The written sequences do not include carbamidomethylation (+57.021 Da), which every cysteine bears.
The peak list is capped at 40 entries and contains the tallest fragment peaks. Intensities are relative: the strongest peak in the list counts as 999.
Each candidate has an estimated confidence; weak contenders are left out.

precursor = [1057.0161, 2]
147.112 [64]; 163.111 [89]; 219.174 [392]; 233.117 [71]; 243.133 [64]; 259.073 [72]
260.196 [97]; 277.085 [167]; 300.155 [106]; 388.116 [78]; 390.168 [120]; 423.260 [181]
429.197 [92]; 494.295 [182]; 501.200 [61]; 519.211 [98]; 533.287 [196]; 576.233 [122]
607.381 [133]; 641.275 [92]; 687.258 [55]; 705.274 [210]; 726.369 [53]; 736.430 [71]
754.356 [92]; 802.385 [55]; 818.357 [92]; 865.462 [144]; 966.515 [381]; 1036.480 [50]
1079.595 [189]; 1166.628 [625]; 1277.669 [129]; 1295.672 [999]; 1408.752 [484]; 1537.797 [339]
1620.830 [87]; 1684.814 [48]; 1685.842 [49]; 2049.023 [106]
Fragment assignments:
1295.672: y11
1166.628: y10
1408.752: y12
966.515: y8
1537.797: y13
705.274: b6
1079.595: y9
494.295: y4
423.260: y3
277.085: internal EM(+15.99)
865.462: y7
607.381: y5
1277.669: y11-18
576.233: b5
390.168: internal LEM(+15.99)
300.155: b3
519.211: internal LEM(+15.99)Q(+0.98)
260.196: y2
754.356: b7-64
641.275: b6-64
429.197: b4
818.357: b7
1620.830: y14-64
259.073: internal EM(+15.99)-18
243.133: internal LE
147.112: y1
687.258: b6-18
Interpretation: ADLEM(+15.99)Q(+0.98)IESLTEELAYLK [secure]
Formula: C92H149N19O35S
Theoretical neutral mass: 2112.0184 Da
Precursor mass error: -0.4 ppm
Share of listed intensity explained: 80%
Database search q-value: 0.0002
Protein match: Keratin, type I cytoskeletal 10 (KRT10, P13645)
Neutral mass: 2112.018 Da

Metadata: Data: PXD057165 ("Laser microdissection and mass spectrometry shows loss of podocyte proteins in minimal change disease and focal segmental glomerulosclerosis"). Species of origin: Homo sapiens. For digestion, trypsin was used. Acquired on Q Exactive.